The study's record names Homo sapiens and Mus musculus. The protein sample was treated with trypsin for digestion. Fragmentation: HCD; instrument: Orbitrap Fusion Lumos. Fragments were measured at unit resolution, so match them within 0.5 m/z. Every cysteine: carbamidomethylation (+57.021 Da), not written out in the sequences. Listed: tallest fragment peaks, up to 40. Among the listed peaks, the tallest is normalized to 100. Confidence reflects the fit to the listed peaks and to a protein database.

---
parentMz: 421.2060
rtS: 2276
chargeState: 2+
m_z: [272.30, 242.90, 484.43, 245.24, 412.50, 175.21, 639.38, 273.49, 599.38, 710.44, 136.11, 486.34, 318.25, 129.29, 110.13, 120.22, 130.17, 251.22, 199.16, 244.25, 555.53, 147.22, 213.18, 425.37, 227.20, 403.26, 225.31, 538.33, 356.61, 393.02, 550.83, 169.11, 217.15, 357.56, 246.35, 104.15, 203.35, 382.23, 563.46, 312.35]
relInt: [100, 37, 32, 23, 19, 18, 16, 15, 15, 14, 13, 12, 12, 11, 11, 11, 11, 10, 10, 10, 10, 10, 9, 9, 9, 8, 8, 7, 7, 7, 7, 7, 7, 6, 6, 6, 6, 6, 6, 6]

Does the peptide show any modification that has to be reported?
Negative.

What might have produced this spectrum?
EDLPDPR
Probability correct: 95%

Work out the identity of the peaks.
175.21 → y1
217.15 → a2
227.20 → b2-H2O
242.90 → y4^2+
245.24 → b2
272.30 → y2
412.50 → precursor-H2O^2+
484.43 → y4